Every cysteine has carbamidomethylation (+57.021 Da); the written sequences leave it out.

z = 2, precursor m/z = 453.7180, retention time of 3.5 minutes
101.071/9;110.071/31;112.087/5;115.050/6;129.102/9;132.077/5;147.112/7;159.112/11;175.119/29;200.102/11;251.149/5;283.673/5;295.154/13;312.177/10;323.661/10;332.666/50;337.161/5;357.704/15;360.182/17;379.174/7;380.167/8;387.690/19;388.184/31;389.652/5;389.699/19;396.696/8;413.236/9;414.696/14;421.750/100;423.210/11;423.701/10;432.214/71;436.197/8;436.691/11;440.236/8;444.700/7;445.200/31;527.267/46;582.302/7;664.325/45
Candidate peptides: {"(+43.01)-AQHSQHR": "high, 99%"}
Elemental formula: C35H55N17O12; Calculated monoisotopic mass: 905.4216 Da; Explained intensity: 51%; Bonds covered: 6 of 6
Fragment matches: 175.119 y1 | 312.177 y2 | 440.236 y3 | 527.267 y4 | 664.325 y5 | 332.666 y5++ | 396.696 y6++ | 115.050 b1 | 380.167 b3 | 295.154 y2-NH3 | 423.210 y3-NH3 | 323.661 y5-H2O++ | 387.690 y6-H2O++ | 388.184 y6-NH3++ | 445.200 p-NH3++ | 101.071 immonium Q | 110.071 immonium H | 112.087 immonium R-NH3

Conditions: Sample organism: Homo sapiens. Proteolysis was carried out with trypsin. For these spectra the fragmentation method was HCD.